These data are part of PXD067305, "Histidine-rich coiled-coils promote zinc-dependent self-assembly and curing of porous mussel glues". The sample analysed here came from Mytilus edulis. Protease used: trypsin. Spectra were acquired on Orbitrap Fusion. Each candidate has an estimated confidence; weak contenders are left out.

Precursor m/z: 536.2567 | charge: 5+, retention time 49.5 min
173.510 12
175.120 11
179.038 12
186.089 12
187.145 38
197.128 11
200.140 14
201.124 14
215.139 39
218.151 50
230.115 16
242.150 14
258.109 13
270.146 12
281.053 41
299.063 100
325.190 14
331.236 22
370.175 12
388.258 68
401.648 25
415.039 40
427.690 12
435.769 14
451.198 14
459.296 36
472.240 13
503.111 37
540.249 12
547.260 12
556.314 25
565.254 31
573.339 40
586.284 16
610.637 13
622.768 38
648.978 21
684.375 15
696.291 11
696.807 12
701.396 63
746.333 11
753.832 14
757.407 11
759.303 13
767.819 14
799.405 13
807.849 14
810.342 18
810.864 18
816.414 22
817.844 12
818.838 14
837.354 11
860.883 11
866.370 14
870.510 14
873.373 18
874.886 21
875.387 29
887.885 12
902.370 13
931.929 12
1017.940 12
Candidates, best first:
#1 LTQENFDLQHQVQELDGANAGLAK, carrying a calcium ion in place of two protons (+37.947 Da) at an undetermined site	0.90
Taxon: Mytilus edulis
Precursor neutral mass: 2676.247 Da
Identified fragments: 388.258 is y4, 701.396 is y8, 218.151 is y2, 573.339 is y6, 215.139 is b2, 187.145 is a2, 459.296 is y5, 875.387 is b14++ iso1, 556.314 is y6-NH3, 331.236 is y3, 816.414 is y9, 648.978 is y18+++, 874.886 is b14++, 230.115 is internal-TQ, 586.284 is b5, 684.375 is y8-NH3, 201.124 is y2-NH3, 200.140 is y2-H2O, 866.370 is b14-NH3++, 325.190 is b3-H2O, 242.150 is internal-LQ, 258.109 is internal-QE, 799.405 is y9-NH3, 472.240 is b4, 186.089 is internal-AN, 696.807 is b11++, 197.128 is b2-H2O, 746.333 is b12++